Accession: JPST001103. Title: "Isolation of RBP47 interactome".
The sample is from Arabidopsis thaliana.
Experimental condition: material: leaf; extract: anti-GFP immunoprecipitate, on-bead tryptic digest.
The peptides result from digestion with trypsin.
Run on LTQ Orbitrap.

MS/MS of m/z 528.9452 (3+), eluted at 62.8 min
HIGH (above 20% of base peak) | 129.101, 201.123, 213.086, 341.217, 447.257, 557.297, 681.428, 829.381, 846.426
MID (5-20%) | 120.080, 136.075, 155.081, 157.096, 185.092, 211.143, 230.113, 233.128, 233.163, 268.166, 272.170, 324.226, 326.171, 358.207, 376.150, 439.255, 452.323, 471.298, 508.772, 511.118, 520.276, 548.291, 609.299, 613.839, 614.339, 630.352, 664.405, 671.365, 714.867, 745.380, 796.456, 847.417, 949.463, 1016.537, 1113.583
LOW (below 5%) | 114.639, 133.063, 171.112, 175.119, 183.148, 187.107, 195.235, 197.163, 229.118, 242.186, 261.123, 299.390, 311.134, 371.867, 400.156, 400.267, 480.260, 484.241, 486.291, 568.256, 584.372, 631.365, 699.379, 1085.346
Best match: GVSDLPGLTDTEKPR
ID confidence: high, 99%
Molecular formula: C67H113N19O25
Precursor mass error: -1.1 ppm
Matched intensity: 40%
Bonds covered: 11 of 14
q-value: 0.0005
From protein: Small ribosomal subunit protein eS6y (RPS6B, P51430)
Residues: 119-133
Observed mass: 1583.814 Da
Assignments: y_1 at 175.119, y_2 at 272.170, y_3 at 400.267, y_5 at 630.352, y_6 at 745.380, y_7 at 846.426, y_8²⁺ at 480.260, y_9 at 1016.537, y_9²⁺ at 508.772, y_10 at 1113.583, y_10²⁺ at 557.297, y_11²⁺ at 613.839, y_13²⁺ at 714.867, b_2 at 157.096, y_10-H2O²⁺ at 548.291, a_2 at 129.101, internal LPG at 268.166, internal DLP at 326.171, internal PGLTD at 484.241, y_11²⁺ 13C at 614.339